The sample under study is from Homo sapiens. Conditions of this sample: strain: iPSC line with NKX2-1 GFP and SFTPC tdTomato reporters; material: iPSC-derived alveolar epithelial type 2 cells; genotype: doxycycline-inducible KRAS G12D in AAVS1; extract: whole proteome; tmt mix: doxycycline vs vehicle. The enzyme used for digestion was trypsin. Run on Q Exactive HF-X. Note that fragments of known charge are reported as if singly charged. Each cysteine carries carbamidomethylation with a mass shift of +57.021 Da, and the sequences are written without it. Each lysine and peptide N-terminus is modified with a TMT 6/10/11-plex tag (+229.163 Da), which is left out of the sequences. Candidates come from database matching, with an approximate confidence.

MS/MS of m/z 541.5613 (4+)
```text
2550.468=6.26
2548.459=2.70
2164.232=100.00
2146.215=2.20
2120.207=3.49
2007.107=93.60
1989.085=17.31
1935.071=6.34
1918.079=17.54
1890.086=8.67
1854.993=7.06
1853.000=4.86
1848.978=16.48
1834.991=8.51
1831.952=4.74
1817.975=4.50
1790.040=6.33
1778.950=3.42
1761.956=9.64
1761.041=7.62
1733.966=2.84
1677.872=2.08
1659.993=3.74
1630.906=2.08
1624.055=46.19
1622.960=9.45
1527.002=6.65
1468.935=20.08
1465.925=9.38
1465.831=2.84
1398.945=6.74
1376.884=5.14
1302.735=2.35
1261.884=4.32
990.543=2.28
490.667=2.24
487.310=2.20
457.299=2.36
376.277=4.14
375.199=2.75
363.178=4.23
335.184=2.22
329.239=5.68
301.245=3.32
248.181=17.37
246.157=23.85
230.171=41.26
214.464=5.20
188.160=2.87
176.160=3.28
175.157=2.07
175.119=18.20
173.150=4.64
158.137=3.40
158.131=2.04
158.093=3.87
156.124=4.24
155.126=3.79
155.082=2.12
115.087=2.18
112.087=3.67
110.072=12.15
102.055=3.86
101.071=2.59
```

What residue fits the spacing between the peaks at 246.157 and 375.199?
The step is 129.042; glutamate (E) has residue mass 129.043 and matches it.

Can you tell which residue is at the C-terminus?
Arginine (R).

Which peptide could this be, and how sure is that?
VQTEKEEKEEAR (confidence 99%)

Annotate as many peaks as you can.
230.17 intact tag; 246.16 y2; 175.12 y1; 1918.08 b10; 1890.09 a10; 1834.99 y11; 329.24 b1; 1817.98 y11-NH3; 158.09 y1-NH3; 102.06 immonium E; 1659.99 b8; 112.09 immonium R-NH3; 301.25 a1; 375.20 y3; 101.07 immonium Q; 457.30 b2; 1302.74 b7; 990.54 y6

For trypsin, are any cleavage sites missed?
Cleavage did not occur after K5 and K8; the total is 2.